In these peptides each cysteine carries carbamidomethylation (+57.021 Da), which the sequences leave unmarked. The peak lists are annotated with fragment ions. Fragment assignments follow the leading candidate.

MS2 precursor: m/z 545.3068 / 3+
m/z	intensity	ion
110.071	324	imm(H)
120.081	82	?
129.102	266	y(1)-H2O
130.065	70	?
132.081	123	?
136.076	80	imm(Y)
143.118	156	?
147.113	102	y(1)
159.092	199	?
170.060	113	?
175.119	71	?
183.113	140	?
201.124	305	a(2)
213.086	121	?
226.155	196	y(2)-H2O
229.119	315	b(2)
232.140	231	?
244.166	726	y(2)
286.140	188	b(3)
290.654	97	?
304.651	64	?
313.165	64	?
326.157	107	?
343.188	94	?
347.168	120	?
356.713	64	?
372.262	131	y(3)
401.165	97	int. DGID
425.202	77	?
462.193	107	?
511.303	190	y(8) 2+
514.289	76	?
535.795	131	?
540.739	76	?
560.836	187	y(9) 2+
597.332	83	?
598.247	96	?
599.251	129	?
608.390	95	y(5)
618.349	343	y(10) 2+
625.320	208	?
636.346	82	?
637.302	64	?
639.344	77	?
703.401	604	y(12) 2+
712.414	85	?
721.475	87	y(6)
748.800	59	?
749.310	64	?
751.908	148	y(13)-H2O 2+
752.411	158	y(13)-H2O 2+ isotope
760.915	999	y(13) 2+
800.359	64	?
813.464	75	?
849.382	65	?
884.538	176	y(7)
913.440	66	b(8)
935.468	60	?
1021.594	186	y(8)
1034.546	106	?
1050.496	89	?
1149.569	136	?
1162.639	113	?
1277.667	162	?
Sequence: IDGIDVHYLHVKPK - near certain
PTMs: none
Elemental formula: C76H120N20O20
Calculated mass: 1632.8988 Da
Mass error: -0.1 ppm
Share of listed intensity explained: 59%

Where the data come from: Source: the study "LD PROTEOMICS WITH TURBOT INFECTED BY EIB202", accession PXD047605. The sample originates from Scophthalmus maximus. Experimental condition: material: liver lipid droplets; time: 48 hours post-injection; treatment: PBS injection (control). For digestion, trypsin was used. Peptides were fragmented with HCD and the spectra were recorded on Q Exactive HF.